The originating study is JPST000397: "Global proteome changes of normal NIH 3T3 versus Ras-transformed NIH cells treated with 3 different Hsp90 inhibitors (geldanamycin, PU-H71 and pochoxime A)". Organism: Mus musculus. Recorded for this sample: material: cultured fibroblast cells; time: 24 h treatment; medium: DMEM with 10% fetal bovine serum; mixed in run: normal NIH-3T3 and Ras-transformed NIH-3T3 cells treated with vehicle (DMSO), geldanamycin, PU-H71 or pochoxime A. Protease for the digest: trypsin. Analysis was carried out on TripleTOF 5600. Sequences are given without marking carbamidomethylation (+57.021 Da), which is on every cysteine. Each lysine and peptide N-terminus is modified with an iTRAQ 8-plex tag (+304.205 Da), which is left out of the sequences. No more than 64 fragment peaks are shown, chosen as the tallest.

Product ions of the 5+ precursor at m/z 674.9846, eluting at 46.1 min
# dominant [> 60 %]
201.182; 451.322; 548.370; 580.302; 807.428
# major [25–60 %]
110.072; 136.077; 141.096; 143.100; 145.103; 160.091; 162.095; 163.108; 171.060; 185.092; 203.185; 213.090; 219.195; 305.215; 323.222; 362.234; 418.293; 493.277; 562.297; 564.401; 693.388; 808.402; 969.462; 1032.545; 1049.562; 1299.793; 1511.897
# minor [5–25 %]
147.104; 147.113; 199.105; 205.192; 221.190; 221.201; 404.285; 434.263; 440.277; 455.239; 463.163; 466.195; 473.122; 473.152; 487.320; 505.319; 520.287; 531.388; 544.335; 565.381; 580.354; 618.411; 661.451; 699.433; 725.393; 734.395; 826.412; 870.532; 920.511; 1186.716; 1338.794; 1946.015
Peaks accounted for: 451.322 is y(1), 564.401 is y(2), 362.234 is b(1), 493.277 is b(2), 580.302 is b(3), 693.388 is b(4), 807.428 is b(5), 920.511 is b(6), 1049.562 is b(7), 562.297 is b(3)-H2O, 1032.545 is b(7)-NH3, 305.215 is tag ion
Proposed peptide: GMSLNLEPDNVGVVVFGNDKLIK (0.90)
Chemical formula: C130[13C]21H252N37[15N]3O43S
Calculated monoisotopic mass: 3369.9098 Da
Precursor mass error: -6.9 ppm
Matched intensity: 27%
Cleavages seen: 9 of 22
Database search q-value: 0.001
Source protein: ATP synthase F(1) complex subunit alpha, mitochondrial (Atp5f1a, Q03265)
Location: 104-126
Taxon: Mus musculus
Neutral mass: 3369.887 Da